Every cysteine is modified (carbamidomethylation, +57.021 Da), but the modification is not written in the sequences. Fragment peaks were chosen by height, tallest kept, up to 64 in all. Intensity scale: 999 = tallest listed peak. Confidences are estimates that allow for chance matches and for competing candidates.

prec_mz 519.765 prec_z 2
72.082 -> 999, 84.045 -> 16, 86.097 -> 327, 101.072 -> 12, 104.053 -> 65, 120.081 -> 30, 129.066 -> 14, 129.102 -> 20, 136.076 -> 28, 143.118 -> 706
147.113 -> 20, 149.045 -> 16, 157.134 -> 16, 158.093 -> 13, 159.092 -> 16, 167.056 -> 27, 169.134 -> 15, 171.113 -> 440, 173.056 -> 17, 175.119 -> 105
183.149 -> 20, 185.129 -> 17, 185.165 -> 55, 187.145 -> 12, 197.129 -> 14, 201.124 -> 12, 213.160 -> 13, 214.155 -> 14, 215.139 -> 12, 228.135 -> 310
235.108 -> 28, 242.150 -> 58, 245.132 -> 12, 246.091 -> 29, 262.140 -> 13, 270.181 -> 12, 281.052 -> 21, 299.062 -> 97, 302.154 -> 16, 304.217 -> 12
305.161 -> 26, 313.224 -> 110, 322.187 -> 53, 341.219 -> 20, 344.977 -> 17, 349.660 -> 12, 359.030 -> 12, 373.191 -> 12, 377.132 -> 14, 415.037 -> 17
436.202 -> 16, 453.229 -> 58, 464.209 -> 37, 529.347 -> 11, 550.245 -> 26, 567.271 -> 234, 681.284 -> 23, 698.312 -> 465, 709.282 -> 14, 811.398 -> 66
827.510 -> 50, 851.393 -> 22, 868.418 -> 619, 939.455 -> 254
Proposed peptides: {"VAGLMNMFR": 0.99}
Modified residues: none; Formula: C45H75N13O11S2; Share of listed intensity explained: 88%; Backbone bonds with an ion: 8 of 8; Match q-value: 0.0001; Order not shown by the fragments: none
Interpreted peaks:
175.12	y1+
322.19	y2+
453.23	y3+
567.27	y4+
698.31	y5+
349.66	y5++
811.40	y6+
868.42	y7+
939.46	y8+
171.11	b2+
228.14	b3+
341.22	b4+
158.09	y1-NH3+
305.16	y2-NH3+
436.20	y3-NH3+
550.25	y4-NH3+
681.28	y5-NH3+
851.39	y7-NH3+
143.12	a2+
313.22	a4+
101.07	int. AG-CO
129.07	int. AG
242.15	int. AGL
245.13	int. LM
246.09	int. MN
302.15	int. GLM
373.19	int. AGLM
377.13	int. MNM
72.08	V immonium
86.10	L/I immonium
104.05	M immonium
120.08	F immonium

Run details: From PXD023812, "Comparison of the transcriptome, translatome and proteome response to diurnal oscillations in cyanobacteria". Sampled organism(s): Synechocystis sp. PCC 6803 substr. GT-I. Sample conditions: strain: PCC 6803 substrain GT-I; material: cells; medium: BG-11; setting: turbidostat photobioreactor, artificial day-night light regime, 7% CO2. The protein sample was treated with trypsin for digestion. Instrument used: Q Exactive HF. Fragmentation used: HCD.